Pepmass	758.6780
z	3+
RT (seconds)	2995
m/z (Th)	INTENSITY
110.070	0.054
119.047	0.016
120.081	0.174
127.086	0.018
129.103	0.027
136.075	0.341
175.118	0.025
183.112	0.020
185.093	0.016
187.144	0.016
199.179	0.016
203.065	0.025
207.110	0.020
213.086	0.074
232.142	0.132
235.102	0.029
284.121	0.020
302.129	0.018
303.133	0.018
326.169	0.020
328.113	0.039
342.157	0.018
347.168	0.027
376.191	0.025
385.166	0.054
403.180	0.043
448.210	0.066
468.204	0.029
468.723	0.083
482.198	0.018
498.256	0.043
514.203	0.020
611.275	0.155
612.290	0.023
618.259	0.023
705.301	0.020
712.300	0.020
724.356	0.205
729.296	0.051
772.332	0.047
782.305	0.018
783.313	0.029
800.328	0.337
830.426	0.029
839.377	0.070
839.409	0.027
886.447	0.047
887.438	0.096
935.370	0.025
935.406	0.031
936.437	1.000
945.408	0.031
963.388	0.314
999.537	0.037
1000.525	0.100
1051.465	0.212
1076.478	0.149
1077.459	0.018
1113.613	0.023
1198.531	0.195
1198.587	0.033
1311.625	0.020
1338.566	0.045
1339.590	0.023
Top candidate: FGHGDSQAYLFDPDIYTDGR
ID confidence: 99%
Modifications: none
Elemental formula: C102H140N26O34
Cleavages seen: 15 of 19
Measured neutral mass: 2273.012 Da
Residues the ladder does not order: F1-H3, G4-D5, S6-Q7
Peak labels: 110.07: Imm-H, 120.08: Imm-F, 136.08: Imm-Y, 175.12: y(1), 185.09: internal DP-CO, 203.07: internal DS, 213.09: internal DP, 232.14: y(2), 326.17: internal PDI, 328.11: internal DPD, 342.16: b(3), 347.17: y(3), 448.21: y(4), 468.72: y(8) 2+, 482.20: b(9) 2+, 514.20: b(5), 611.28: y(5), 724.36: y(6), 729.30: b(7), 772.33: a(8), 783.31: b(8)-NH3, 800.33: b(8), 839.38: y(7), 936.44: y(8), 963.39: b(9), 1051.47: y(9), 1076.48: b(10), 1198.53: y(10), 1311.63: y(11), 1338.57: b(12)

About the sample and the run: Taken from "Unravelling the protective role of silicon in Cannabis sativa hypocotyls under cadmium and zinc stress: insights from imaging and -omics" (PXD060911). Sampled organism(s): Cannabis sativa. Proteins were digested with trypsin. Run on TripleTOF 6600, fragmented with CID.